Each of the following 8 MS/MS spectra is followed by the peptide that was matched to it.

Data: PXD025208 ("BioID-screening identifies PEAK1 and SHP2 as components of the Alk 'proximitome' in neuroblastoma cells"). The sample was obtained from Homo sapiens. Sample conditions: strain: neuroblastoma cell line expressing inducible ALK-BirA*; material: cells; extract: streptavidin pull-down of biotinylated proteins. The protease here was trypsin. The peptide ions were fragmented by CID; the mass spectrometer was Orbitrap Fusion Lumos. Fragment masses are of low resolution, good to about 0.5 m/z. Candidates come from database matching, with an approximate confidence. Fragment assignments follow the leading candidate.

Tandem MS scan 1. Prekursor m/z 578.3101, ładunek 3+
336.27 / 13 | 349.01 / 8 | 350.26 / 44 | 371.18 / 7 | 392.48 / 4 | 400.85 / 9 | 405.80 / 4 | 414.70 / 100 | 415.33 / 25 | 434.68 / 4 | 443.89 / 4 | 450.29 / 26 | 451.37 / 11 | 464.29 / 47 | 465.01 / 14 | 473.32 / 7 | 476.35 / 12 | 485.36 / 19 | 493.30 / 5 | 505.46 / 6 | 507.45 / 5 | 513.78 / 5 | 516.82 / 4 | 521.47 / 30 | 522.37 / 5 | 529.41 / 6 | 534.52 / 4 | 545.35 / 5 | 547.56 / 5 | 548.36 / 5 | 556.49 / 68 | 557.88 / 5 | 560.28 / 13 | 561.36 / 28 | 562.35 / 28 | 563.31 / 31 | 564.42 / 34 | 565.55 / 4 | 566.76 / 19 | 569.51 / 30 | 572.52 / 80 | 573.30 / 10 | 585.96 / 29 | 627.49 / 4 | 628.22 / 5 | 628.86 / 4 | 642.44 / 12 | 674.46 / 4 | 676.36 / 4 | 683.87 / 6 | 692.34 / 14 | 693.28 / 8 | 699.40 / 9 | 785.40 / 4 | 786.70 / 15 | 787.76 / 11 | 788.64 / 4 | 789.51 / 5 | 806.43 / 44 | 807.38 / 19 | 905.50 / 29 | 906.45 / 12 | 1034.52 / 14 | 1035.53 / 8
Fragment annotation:
  350.26 b4++
  414.70 b5++
  450.29 y4
  451.37 y4 isotope
  464.29 b6++
  505.46 b2
  521.47 b7++
  562.35 b3
  563.31 y5
  572.52 precursor-H2O+++
  585.96 b8++
  642.44 b9++
  692.34 y6
  693.28 y6 isotope
  699.40 b4
  806.43 y7
  807.38 y7 isotope
  905.50 y8
  906.45 y8 isotope
  1034.52 y9
  1035.53 y9 isotope
Proposed sequence: [+304.2071]-SLGHEVNELTSSR (99%)

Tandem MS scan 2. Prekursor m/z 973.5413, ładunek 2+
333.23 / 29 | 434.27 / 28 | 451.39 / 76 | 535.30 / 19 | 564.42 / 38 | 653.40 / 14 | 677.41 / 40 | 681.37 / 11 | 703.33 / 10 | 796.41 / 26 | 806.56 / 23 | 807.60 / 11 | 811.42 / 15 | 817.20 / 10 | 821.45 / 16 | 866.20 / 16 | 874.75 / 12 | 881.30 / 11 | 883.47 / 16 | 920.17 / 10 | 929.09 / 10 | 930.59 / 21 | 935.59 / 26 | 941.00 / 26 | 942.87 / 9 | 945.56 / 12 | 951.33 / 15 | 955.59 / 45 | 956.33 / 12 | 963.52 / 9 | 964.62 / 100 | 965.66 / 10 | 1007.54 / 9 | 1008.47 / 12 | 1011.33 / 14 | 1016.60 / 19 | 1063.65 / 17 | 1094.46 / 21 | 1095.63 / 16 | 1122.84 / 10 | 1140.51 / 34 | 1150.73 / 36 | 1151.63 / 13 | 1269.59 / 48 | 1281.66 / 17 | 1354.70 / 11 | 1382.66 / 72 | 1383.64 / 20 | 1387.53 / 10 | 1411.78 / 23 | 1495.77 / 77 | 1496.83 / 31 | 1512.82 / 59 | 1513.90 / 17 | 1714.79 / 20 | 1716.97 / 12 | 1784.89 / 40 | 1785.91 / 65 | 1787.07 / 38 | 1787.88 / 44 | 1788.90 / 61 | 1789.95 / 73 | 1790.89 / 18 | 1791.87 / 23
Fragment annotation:
  434.27 b1
  451.39 y1
  535.30 b2
  564.42 y2
  677.41 y3
  796.41 b5
  806.56 y4
  807.60 y4 isotope
  883.47 b6
  935.59 y5
  964.62 precursor-H2O++
  1063.65 y6
  1140.51 b8
  1150.73 y7
  1151.63 y7 isotope
  1269.59 b9
  1354.70 y9
  1382.66 b10
  1383.64 b10 isotope
  1411.78 y10
  1495.77 b11
  1496.83 b11 isotope
  1512.82 y11
  1513.90 y11 isotope
Proposed sequence: [+304.2071]-ETGGFSQEELLK[+304.2071] (99%)

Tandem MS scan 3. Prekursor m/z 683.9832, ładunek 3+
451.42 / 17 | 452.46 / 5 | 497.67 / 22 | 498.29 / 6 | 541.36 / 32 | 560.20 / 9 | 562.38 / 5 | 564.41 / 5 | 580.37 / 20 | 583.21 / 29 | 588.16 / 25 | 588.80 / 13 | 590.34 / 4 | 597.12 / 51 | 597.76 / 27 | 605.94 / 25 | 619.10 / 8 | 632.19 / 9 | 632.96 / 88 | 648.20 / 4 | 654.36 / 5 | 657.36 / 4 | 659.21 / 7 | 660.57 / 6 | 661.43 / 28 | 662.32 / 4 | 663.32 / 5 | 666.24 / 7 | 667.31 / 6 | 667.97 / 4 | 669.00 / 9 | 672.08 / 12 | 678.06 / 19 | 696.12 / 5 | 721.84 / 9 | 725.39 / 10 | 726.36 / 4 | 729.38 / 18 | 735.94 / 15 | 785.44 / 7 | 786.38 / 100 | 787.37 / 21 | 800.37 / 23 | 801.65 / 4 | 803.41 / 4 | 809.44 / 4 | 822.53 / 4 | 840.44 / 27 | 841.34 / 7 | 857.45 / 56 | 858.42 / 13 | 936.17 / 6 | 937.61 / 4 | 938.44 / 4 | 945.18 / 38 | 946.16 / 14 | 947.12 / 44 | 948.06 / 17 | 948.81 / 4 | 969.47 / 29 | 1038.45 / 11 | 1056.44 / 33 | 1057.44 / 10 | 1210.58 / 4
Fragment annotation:
  451.42 y1
  452.46 y1 isotope
  497.67 y6++
  541.36 y7++
  562.38 y2-H2O
  580.37 y2
  597.12 b8++
  605.94 y8++
  632.96 b9++
  654.36 b3
  661.43 b10++
  663.32 y9++
  678.06 precursor-H2O+++
  725.39 b4
  726.36 b4 isotope
  729.38 y3
  735.94 b11++
  786.38 y4
  787.37 y4 isotope
  800.37 b12++
  840.44 b5
  841.34 b5 isotope
  857.45 y5
  858.42 y5 isotope
  969.47 b6
  1038.45 b7-H2O
  1056.44 b7
  1057.44 b7 isotope
  1210.58 y8
Proposed sequence: [+304.2071]-TC[+45.9877]VADESHAGC[+45.9877]EK[+304.2071] (99%)

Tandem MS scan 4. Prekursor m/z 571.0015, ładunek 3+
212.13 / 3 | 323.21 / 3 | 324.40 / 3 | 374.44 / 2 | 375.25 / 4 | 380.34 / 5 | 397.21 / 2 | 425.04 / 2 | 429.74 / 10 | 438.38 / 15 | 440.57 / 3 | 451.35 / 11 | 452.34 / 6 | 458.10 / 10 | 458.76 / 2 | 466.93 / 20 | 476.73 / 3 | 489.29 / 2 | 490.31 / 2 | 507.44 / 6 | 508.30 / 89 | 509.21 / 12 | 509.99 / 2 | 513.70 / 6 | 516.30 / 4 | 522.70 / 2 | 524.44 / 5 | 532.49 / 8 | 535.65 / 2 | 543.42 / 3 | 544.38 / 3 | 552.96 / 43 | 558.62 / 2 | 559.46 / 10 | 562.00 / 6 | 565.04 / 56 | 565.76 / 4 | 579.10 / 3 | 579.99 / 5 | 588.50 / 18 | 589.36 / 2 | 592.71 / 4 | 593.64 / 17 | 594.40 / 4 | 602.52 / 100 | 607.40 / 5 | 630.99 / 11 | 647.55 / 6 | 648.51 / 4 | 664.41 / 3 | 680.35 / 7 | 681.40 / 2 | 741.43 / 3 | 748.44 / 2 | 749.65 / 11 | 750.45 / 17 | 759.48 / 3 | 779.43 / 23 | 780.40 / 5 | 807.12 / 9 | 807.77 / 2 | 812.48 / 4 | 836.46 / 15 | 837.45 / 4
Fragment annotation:
  438.38 y6++
  451.35 y1
  466.93 y7++
  490.31 y2-H2O
  508.30 y2
  509.21 y2 isotope
  516.30 y8++
  552.96 b8++
  565.04 precursor-H2O+++
  602.52 b9++
  607.40 y3
  630.99 b10++
  664.41 y4
  680.35 b3
  681.40 b3 isotope
  779.43 b4
  780.40 b4 isotope
  836.46 b5
  837.45 b5 isotope
Proposed sequence: [+304.2071]-IC[+45.9877]IVGPNGVGK[+304.2071] (99%)

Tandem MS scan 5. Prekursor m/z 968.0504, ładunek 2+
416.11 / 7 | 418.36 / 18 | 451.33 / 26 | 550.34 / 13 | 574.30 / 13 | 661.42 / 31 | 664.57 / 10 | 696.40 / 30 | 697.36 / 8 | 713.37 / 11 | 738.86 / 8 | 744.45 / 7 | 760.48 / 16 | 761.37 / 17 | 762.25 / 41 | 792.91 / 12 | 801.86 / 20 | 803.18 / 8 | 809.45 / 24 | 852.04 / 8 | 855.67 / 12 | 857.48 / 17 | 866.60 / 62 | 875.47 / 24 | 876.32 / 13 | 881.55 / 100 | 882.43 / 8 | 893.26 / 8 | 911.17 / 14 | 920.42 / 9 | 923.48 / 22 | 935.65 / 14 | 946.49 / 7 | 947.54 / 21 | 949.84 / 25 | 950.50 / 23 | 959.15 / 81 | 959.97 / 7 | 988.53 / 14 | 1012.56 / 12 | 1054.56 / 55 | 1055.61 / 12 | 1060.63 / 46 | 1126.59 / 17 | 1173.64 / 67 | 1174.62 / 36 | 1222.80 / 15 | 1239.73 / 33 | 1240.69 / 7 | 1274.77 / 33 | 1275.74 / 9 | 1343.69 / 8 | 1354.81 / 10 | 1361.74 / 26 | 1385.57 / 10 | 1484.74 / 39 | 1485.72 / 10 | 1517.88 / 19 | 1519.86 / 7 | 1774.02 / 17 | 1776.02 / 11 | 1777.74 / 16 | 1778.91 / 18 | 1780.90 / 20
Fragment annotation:
  418.36 b1
  451.33 y1
  550.34 y2
  696.40 b3
  697.36 b3 isotope
  713.37 y3
  809.45 b4
  881.55 y5
  882.43 y5 isotope
  923.48 b5
  959.15 precursor-H2O++
  1012.56 y6
  1054.56 b6
  1055.61 b6 isotope
  1126.59 y7
  1222.80 b8
  1239.73 y8
  1240.69 y8 isotope
  1354.81 y9
  1385.57 b9
  1484.74 b10
  1485.72 b10 isotope
  1517.88 y10
Proposed sequence: [+304.2071]-LYDLNMPAYVK[+304.2071] (99%)

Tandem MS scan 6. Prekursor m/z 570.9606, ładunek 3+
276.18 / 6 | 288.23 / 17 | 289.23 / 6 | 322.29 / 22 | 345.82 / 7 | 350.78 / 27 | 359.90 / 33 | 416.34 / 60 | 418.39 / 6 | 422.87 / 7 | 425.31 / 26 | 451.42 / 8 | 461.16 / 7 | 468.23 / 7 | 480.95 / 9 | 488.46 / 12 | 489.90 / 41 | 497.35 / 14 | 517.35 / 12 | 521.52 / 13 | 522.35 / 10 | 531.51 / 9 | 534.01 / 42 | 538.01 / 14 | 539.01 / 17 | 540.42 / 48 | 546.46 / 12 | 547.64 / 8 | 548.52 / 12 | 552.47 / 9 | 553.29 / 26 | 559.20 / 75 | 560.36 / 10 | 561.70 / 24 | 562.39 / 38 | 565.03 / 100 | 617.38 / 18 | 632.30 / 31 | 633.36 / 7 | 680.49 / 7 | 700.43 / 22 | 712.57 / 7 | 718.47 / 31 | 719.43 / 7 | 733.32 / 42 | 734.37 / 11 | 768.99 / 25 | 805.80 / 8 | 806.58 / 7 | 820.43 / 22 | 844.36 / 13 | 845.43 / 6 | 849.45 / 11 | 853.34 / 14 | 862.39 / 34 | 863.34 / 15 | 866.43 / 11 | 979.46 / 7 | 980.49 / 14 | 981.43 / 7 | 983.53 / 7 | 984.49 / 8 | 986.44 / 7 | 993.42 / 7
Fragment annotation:
  288.23 y2
  359.90 b4++
  418.39 b1
  422.87 y7-H2O++
  480.95 b6-H2O++
  489.90 b6++
  497.35 y8++
  517.35 y4
  531.51 b7-H2O++
  540.42 b7++
  546.46 b2
  565.03 precursor-H2O+++
  617.38 b3
  632.30 y5
  633.36 y5 isotope
  700.43 b4-H2O
  712.57 b10++
  718.47 b4
  719.43 b4 isotope
  733.32 y6
  734.37 y6 isotope
  768.99 b11++
  844.36 y7-H2O
  845.43 y7-H2O isotope
  849.45 b5
  862.39 y7
  863.34 y7 isotope
  993.42 y8
Proposed sequence: [+304.2071]-LQATMETDDNIR (99%)

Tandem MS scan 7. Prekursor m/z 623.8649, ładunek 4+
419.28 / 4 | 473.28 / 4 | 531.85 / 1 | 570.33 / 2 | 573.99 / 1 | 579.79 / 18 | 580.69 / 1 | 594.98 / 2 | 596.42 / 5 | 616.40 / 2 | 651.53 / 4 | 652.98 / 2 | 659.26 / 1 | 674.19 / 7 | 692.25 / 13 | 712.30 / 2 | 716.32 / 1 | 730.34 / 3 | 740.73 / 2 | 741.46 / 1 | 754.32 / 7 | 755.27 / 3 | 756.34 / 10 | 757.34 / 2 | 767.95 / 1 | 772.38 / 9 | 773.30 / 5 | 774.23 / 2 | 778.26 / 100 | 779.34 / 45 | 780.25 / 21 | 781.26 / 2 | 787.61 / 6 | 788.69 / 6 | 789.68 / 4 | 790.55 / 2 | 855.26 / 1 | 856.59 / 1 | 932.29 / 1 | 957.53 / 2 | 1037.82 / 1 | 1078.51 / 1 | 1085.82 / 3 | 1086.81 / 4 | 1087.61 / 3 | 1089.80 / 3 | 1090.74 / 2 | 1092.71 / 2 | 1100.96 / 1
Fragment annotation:
  419.28 b1
  473.28 y4
  579.79 b7+++
  596.42 b5++
  651.53 y9++
  652.98 b6++
  692.25 y13+++
  756.34 y7
  757.34 y7 isotope
Proposed sequence: [+304.2071]-NPNK[+304.2071]ELK[+304.2071]PGENSPR (99%)

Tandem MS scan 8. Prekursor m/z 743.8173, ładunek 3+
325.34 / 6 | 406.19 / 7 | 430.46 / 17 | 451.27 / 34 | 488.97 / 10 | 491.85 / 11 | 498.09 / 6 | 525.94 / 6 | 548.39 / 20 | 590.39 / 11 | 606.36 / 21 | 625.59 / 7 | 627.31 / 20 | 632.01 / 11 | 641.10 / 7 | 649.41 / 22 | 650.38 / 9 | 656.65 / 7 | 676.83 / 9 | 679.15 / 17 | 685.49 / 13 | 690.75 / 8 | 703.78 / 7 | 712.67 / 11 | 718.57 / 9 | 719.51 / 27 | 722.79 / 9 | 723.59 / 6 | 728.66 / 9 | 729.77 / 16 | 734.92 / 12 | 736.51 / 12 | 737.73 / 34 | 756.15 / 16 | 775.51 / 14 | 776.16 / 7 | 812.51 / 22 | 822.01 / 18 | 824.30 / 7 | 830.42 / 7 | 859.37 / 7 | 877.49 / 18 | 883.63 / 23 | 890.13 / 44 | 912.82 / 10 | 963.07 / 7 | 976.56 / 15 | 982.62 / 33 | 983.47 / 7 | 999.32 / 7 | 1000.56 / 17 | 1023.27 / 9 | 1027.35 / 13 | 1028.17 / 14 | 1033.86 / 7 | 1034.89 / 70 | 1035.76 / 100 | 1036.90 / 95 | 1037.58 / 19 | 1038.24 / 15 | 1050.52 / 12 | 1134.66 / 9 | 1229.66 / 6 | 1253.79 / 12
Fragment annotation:
  406.19 b1
  430.46 b6-H2O++
  451.27 y1
  488.97 b7++
  491.85 y3++
  548.39 y4++
  606.36 b3
  627.31 y6++
  676.83 y7++
  712.67 y8++
  719.51 b4
  737.73 precursor-H2O+++
  756.15 y9++
  812.51 y10++
  877.49 b6
  883.63 y2
  890.13 b12++
  912.82 y12++
  976.56 b7
  982.62 y3
  983.47 y3 isotope
  1134.66 b9
  1229.66 b10-H2O
  1253.79 y6
Proposed sequence: [+304.2071]-TTVISAVGTIVK[+304.2071]K[+304.2071] (99%)